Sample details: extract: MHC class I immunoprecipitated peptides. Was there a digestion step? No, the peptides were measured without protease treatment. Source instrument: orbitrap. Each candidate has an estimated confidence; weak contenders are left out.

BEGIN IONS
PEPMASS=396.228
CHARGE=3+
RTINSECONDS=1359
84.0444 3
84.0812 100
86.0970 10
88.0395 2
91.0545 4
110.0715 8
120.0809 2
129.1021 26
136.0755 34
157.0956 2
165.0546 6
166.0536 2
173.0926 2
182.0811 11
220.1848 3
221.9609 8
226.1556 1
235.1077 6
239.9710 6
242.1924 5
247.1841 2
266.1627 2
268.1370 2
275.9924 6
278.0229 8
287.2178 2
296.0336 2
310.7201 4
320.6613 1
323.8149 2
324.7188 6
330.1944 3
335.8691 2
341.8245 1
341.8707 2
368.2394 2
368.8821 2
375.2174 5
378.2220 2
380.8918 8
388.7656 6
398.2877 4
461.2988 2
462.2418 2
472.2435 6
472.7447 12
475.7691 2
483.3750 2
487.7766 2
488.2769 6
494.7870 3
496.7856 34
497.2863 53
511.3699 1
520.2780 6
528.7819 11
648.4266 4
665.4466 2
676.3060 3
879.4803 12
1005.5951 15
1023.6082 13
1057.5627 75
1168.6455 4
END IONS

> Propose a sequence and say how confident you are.
RLKLHKNDY 0.99

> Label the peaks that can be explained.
{"182.0811": "y1", "676.3060": "y5", "398.2877": "b3", "511.3699": "b4", "648.4266": "b5", "324.7188": "b5++", "388.7656": "b6++", "1005.5951": "b8", "247.1841": "b4-H2O++", "494.7870": "b8-NH3++", "483.3750": "a4", "84.0812": "Imm-K-NH3", "86.0970": "Imm-L/I", "88.0395": "Imm-D", "110.0715": "Imm-H", "136.0755": "Imm-Y"}

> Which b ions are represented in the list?
b3, b4, b5, b6 and b8.

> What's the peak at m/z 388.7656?
You are looking at b6++ at m/z 388.7656, which corresponds to the first 6 residues (RLKLHK), charge 2+.

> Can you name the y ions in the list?
y1 and y5.